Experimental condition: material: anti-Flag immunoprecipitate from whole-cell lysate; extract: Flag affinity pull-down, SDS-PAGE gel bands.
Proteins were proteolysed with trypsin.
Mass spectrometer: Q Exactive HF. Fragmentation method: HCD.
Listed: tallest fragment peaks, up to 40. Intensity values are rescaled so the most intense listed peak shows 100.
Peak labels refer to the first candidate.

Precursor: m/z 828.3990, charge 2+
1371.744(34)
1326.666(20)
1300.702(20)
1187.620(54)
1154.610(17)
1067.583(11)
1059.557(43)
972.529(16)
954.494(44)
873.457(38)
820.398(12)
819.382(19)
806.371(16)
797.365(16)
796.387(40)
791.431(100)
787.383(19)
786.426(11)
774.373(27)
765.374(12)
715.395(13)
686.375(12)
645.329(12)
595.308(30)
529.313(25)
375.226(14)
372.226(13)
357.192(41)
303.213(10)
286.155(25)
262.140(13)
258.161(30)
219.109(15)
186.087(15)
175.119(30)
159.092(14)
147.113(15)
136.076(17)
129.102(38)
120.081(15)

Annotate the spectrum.
- 147.11: y1 +K
- 262.14: y2 +D
- 375.23: y3 +L
- 595.31: y5 +GY
- 791.43: y7 +PV
- 954.49: y8 +Y
- 1067.58: y9 +L
- 1154.61: y10 +S
- 1326.67: y12 +GD
- 129.10: y1-H2O
- 645.33: PVGYLD internal
- 136.08: immonium Y

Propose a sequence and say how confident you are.
GSGQGDSLYPVGYLDK
Match confidence: confident
Next best: none close